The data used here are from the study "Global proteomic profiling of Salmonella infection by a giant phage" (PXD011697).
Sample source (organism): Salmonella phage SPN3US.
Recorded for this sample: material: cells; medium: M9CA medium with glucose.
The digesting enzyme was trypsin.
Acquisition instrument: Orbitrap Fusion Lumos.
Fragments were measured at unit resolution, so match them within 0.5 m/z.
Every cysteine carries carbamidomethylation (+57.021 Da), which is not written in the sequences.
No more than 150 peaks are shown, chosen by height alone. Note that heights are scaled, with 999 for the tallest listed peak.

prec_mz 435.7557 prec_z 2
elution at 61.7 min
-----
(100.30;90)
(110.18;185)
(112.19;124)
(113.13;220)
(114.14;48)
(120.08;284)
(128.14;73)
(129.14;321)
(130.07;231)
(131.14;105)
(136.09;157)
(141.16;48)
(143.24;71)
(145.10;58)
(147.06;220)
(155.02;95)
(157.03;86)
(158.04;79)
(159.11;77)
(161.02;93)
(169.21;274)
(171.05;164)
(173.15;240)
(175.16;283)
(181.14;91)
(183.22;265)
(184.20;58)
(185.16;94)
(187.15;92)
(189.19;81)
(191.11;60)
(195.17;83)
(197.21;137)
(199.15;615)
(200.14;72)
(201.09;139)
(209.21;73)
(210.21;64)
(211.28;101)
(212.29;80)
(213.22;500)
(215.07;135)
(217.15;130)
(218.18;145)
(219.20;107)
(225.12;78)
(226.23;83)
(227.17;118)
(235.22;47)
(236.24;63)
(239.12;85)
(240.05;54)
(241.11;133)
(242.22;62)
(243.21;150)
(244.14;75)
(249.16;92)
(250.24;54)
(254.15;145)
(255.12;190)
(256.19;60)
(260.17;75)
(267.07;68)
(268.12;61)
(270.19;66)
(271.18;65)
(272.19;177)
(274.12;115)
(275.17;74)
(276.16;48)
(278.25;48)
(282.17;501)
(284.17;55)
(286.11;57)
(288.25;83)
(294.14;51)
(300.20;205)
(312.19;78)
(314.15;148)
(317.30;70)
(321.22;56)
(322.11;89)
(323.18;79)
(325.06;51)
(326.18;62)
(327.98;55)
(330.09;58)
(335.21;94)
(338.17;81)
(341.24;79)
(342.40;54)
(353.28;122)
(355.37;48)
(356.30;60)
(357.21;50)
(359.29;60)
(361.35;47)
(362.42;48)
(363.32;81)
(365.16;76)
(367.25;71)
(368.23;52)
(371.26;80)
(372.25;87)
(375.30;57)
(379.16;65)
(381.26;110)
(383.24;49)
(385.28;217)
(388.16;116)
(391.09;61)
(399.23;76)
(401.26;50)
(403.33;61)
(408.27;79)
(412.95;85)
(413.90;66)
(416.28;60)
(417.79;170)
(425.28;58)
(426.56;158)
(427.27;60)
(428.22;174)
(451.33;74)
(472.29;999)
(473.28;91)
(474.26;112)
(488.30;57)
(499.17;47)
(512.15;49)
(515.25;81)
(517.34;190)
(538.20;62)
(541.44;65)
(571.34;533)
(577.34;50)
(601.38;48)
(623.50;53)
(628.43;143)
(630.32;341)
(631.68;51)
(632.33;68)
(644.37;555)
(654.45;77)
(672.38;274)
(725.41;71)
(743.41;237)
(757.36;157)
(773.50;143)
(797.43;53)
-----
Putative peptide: [+42.0106]-SIGIVSPR, tentative, 60%; ELIGVSPR, doubtful, 20%; [+42.0106]-SIGVISPR, doubtful, 5%; PDSVALIR, doubtful, 5%
Observed mass: 869.497 Da
Marked peaks (best match):
- b1, 130.07
- y1, 175.16
- a2, 215.07
- b2-18, 225.12
- b2, 243.21
- y2-18, 254.15
- y2-17, 255.12
- y2 or a3, 272.19
- b3-18, 282.17
- b3, 300.20
- y3-18, 341.24
- y3, 359.29
- y7(2+), 371.26
- y5, 571.34
- y6, 628.43